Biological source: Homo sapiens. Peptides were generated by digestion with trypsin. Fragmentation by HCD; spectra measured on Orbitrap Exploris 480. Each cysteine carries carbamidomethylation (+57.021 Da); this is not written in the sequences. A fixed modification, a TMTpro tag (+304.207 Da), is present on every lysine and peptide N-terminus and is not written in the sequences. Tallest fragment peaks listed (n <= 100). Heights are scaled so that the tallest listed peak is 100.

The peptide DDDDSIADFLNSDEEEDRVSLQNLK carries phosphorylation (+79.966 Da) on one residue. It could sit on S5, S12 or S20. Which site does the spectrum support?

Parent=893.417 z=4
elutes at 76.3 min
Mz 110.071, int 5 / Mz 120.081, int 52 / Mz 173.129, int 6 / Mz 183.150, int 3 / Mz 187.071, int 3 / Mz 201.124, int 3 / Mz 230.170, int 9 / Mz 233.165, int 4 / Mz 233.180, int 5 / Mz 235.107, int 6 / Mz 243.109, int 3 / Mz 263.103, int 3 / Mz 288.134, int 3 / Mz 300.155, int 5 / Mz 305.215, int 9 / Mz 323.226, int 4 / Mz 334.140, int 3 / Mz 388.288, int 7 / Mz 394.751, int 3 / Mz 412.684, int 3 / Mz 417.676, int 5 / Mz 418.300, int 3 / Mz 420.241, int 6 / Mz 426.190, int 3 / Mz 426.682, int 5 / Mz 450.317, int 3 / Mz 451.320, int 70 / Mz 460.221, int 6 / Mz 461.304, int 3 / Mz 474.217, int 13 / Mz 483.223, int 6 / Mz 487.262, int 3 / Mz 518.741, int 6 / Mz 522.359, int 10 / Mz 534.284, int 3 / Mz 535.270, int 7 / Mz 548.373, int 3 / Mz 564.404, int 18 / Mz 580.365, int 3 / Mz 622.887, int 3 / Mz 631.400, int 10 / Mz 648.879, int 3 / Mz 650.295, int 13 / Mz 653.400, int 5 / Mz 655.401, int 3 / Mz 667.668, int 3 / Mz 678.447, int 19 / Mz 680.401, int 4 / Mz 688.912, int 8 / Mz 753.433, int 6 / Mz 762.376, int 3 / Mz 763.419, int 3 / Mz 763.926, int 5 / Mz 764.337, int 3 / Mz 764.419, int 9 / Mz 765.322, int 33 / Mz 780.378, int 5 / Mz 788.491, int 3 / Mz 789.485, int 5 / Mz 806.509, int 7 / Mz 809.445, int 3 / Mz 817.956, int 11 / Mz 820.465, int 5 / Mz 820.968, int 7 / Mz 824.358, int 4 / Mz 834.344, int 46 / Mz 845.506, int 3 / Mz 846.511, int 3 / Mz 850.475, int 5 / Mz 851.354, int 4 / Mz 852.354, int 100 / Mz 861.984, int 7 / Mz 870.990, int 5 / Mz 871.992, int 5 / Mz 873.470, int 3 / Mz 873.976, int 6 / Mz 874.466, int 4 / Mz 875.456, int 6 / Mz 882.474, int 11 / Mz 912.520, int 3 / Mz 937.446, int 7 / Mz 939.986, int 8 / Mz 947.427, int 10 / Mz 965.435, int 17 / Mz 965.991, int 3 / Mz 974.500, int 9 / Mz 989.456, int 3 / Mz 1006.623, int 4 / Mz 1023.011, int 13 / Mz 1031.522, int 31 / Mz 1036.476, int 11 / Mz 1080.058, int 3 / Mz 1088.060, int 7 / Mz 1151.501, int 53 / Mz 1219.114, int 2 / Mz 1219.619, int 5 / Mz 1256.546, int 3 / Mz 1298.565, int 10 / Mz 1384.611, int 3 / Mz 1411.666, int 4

Site assignment: S12 (DDDDSIADFLNS[+79.9663]DEEEDRVSLQNLK). A modification at S12 accounts for b5 at 852.354, b6 at 965.435 and b8 at 1151.501, whereas one at S5 does not. Judged by y8^2+ at 631.400, y11^2+ at 817.956 and y12^2+ at 882.474, the fit is to S12 and not to S20.

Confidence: 90%
Peak annotations: 120.081 [F immonium]; 173.129 [int SI-28]; 187.071 [int AD]; 201.124 [int SI]; 235.107 [int DF-28]; 243.109 [int QN]; 263.103 [int DF]; 300.155 [int IAD]; 305.215 [tag ion]; 334.140 [int ADF]; 420.241 [b1]; 451.320 [y1]; 535.270 [b2]; 564.404 [y2]; 622.887 [y8-17^2+]; 631.400 [y8^2+]; 650.295 [b3]; 678.447 [y3]; 680.401 [y9-17^2+]; 688.912 [y9^2+]; 753.433 [y10^2+]; 765.322 [b4]; 788.491 [y4-18]; 789.485 [y4-17]; 806.509 [y4]; 809.445 [y11-17^2+]; 817.956 [y11^2+]; 824.358 [a5]; 834.344 [b5-18]; 852.354 [b5]; 873.470 [y12-18^2+]; 873.976 [y12-18^2+ isotope]; 882.474 [y12^2+]; 937.446 [a6]; 939.986 [y13^2+]; 947.427 [b6-18]; 965.435 [b6]; 974.500 [y14-98^2+]; 1006.623 [y6]; 1031.522 [y15-98^2+]; 1036.476 [b7]; 1088.060 [y16-98^2+]; 1151.501 [b8]; 1219.114 [y18-98^2+]; 1219.619 [y18-98^2+ isotope]; 1298.565 [b9]; 1411.666 [b10]